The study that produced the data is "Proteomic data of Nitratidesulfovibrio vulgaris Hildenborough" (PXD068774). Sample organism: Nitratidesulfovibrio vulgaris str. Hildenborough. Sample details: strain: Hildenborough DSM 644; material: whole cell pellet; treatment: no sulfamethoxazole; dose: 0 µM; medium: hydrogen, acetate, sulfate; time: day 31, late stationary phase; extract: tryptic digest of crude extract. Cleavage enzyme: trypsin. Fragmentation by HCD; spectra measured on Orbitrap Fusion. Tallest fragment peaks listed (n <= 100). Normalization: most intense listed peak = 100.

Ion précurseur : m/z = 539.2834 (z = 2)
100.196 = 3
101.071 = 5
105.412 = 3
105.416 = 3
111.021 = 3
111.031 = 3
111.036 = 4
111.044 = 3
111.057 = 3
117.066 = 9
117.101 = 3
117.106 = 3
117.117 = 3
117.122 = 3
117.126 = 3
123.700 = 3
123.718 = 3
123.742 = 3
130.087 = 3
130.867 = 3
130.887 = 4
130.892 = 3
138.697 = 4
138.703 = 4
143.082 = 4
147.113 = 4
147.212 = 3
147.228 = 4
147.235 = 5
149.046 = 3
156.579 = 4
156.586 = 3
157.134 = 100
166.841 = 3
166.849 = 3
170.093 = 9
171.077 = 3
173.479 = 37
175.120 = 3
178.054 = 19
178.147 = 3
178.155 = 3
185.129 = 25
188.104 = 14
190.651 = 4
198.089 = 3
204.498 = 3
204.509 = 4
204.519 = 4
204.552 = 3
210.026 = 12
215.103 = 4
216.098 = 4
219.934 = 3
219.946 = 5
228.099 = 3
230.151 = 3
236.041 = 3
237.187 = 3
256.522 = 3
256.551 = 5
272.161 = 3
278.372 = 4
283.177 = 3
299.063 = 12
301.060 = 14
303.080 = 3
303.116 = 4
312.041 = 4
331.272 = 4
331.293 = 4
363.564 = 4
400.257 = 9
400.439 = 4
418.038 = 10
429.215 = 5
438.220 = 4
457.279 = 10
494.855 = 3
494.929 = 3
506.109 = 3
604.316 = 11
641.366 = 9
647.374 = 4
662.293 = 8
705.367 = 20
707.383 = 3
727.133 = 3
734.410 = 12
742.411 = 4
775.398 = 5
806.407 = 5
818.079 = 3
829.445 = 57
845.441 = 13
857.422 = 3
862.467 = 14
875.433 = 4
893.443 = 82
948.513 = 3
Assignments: [(130.087, "y1-NH3"), (147.113, "y1"), (157.134, "a2"), (185.129, "b2"), (272.161, "b3"), (400.257, "y4"), (438.220, "y9-H2O²⁺"), (457.279, "y5"), (604.316, "y6"), (641.366, "y7-CH4SO"), (705.367, "y7"), (742.411, "y8-CH4SO"), (806.407, "y8"), (829.445, "y9-CH4SO"), (875.433, "y9-H2O"), (893.443, "y9")]
Top hit: AISTTM[+15.9949]GPGVK, probability 99%
Modified residues: oxidation on M6; Explained intensity: 45%; Bond coverage: 7 of 10; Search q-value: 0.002; Protein match: Large ribosomal subunit protein uL1 (rplA, Q727D0); Residues: 213-223; Species: Nitratidesulfovibrio vulgaris; Neutral mass: 1076.552 Da